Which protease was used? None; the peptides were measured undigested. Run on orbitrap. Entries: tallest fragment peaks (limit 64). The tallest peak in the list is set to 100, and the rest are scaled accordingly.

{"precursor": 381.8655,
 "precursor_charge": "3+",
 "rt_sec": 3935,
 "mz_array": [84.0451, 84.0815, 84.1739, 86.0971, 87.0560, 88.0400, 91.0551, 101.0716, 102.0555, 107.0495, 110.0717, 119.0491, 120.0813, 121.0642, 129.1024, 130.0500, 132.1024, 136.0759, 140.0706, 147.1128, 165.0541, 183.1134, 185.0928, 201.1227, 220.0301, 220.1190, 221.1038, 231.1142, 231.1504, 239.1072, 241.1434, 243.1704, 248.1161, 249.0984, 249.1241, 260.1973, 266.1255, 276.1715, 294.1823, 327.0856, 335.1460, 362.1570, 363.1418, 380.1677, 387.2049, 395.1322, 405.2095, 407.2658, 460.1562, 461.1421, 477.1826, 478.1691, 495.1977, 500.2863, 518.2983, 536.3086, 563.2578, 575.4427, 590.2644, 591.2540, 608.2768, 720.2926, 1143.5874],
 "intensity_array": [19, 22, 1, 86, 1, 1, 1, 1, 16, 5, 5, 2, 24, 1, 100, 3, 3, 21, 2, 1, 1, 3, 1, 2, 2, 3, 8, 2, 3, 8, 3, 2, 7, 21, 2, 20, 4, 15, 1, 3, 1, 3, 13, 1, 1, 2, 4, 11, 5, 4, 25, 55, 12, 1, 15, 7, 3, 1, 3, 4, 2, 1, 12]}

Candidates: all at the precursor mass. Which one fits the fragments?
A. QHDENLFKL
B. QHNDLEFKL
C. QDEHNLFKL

Answer B: QHNDLEFKL. b and y ion matches: 4 for A, 8 for B and 3 for C.

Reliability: confident
Interpreted peaks:
ion	m/z
y1	132.1024
y2	260.1973
y3	407.2658
y4	536.3086
b2	266.1255
b3	380.1677
b4	495.1977
b5	608.2768
y2-NH3	243.1704
y4-H2O	518.2983
b2-H2O	248.1161
b2-NH3	249.0984
b3-H2O	362.1570
b3-NH3	363.1418
b4-H2O	477.1826
b4-NH3	478.1691
b5-H2O	590.2644
b5-NH3	591.2540
b6-NH3	720.2926
a1	101.0716
precursor	1143.5874
internal FK	276.1715
Imm-E-H2O	84.0451
Imm-K-NH3	84.0815
Imm-L/I	86.0971
Imm-N	87.0560
Imm-D	88.0400
Imm-E	102.0555
Imm-H	110.0717
Imm-F	120.0813